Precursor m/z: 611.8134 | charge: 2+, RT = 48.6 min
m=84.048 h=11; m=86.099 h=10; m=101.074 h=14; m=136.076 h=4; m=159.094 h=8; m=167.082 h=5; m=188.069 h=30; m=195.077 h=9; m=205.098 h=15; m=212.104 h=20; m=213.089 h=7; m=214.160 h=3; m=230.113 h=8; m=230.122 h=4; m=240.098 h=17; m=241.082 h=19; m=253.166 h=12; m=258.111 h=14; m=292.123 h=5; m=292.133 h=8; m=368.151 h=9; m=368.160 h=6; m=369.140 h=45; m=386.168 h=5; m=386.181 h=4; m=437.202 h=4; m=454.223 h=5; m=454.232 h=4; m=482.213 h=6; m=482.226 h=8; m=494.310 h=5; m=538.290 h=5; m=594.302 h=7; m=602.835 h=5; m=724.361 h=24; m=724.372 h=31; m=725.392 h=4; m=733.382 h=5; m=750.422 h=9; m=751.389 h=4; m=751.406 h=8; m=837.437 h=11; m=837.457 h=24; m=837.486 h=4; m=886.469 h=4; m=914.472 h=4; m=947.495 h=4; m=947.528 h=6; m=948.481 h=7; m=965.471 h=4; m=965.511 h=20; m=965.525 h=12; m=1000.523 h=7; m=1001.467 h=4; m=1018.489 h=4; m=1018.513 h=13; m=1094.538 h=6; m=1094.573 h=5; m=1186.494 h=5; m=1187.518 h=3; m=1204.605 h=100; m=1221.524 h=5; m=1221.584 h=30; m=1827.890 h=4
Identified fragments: [(86.099, "imm L/I"), (136.076, "imm Y"), (159.094, "imm W"), (205.098, "y1"), (230.113, "a2"), (240.098, "b2-H2O"), (241.082, "b2-NH3"), (258.111, "b2"), (292.133, "y2"), (368.160, "b3-H2O"), (369.140, "b3-NH3"), (386.168, "b3"), (482.226, "b4-NH3"), (724.372, "y5"), (750.422, "b6-H2O"), (751.406, "b6-NH3"), (837.457, "y6"), (914.472, "b7-NH3"), (947.495, "y7-H2O"), (948.481, "y7-NH3"), (965.525, "y7"), (1000.523, "b8-H2O"), (1018.513, "b8"), (1094.573, "y8")]
What it could be:
1) QEQILRYSW [99%]
Molecular formula: C56H83N15O16 | Monoisotopic mass: 1221.6142 Da | Precursor error: -1.6 ppm | Share of listed intensity explained: 41% | Bond coverage: 6 of 8 | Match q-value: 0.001 | Protein match: Programmed cell death protein 2-like (PDCD2L, Q9BRP1) | Protein's organism: Homo sapiens | Measured neutral mass: 1221.612 Da | Order not fixed by the main ion series: L5-Y7

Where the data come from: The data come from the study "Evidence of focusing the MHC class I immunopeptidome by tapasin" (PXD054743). Source species: Homo sapiens. Conditions of this sample: strain: LCL 721.220; material: B-lymphoblast cell line; genotype: HLA-B*44:02 with tapasin; extract: MHC class I immunoaffinity purified peptides, acid eluted; fraction: 2. Was there a digestion step? No, the peptides were measured without protease treatment. Spectra were acquired on TripleTOF 5600.